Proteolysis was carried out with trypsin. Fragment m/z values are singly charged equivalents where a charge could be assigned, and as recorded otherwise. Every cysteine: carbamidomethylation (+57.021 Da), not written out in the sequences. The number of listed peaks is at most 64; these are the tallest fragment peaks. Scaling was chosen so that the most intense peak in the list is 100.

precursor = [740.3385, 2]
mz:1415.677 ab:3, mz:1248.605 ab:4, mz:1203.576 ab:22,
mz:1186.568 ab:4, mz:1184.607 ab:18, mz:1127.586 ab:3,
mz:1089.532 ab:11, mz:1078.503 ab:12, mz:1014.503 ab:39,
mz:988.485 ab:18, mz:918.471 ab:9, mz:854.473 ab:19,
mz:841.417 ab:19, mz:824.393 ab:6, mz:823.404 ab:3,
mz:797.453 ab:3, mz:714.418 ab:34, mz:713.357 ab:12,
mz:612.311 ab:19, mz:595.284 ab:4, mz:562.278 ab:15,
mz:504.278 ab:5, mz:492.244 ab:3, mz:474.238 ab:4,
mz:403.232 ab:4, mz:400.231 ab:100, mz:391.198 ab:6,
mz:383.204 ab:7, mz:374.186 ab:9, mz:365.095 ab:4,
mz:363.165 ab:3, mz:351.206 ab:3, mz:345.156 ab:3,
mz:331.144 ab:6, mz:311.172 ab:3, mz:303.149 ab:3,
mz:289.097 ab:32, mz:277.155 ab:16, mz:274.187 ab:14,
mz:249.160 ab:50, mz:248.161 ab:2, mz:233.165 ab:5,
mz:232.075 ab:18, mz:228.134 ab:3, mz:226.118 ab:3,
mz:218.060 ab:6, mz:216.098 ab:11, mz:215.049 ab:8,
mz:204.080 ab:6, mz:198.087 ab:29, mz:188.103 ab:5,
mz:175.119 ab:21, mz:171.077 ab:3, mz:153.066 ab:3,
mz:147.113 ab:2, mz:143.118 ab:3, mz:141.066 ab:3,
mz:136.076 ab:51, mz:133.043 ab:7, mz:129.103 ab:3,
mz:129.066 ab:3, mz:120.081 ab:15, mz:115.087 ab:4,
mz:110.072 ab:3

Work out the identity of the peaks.
mz,ion
133.043,imm C(cam)
175.119,y1
204.080,a2
232.075,b2
274.187,y2
289.097,b3
331.144,int CGI
365.095,int CGM[+15.9949]
403.232,y3
504.278,y4
714.418,y6
797.453,y7-CH4SO
854.473,y8-CH4SO
918.471,y8
1014.503,y9-CH4SO
1078.503,y9
1127.586,y10-CH4SO
1184.607,y11-CH4SO
1248.605,y11

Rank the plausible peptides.
ACGICGM[+15.9949]PLTEVR
Probability correct: 0.99

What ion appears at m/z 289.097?
The ion b3 gives the peak at m/z 289.097; it corresponds to the first 3 residues (ACG), charge 1+.